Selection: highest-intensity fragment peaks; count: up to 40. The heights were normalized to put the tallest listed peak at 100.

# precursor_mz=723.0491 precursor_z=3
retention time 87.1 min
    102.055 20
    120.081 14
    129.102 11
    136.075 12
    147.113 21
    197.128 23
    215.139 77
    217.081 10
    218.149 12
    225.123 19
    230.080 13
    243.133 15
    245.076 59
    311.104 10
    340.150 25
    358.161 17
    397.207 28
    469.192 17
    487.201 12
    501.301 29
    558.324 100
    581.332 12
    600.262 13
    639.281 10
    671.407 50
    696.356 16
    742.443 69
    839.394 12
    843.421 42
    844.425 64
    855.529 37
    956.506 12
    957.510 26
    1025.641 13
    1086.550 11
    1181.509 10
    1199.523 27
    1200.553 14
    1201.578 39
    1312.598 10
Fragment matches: 147.113 y1 +K, 218.149 y2 +A, 501.301 y5 +PSV, 558.324 y6 +G, 671.407 y7 +L, 742.443 y8 +A, 855.529 y9 +L, 1025.641 y11 +GL, 311.104 b2 +YM(ox), 639.281 b5 +TVQ, 839.394 b7 +SL, 1199.523 b11, 1312.598 b12 +L, 129.102 y1-H2O, 1181.509 b11-H2O, 217.081 internal-SE, 102.055 immonium E, 136.075 immonium Y
Possible peptides: {"YM(ox)TVQSLSSEGLLALGPSVAK": "confident, 99%"}
Elemental formula: C95H159N23O32S; Mass error: +0.6 ppm; Share of listed intensity explained: 45%
Further peaks fit a co-eluting peptide: EIDEIFDAISYK (2+, m/z 721.86): 243.133 b2, 358.161 b3, 397.207 y3, 487.201 b4, 581.332 y5, 696.356 y6, 843.421 y7, 956.506 y8

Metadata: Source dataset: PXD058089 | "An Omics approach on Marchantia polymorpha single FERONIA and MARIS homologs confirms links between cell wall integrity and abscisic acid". Material from Marchantia polymorpha was analysed. The study compares Marchantia polymorpha knock-down mutants of the FERONIA homolog (Mpfer-1) and the MARIS homolog (Mpmri-1) with wild-type Tak-1 and Tak-2 by transcriptomics and proteomics. It asks how these cell wall integrity components regulate defense and abscisic acid responses. The sample: run type: fraction series; material: thallus with rhizoids; pooled conditions: Tak-1, Tak-2, Mpfer-1, Mpmri-1; extract: strong cation exchange fractionation; fraction: SCX fraction 6. The peptides result from digestion with trypsin. The instrument was Q Exactive Plus, and the fragmentation method was HCD.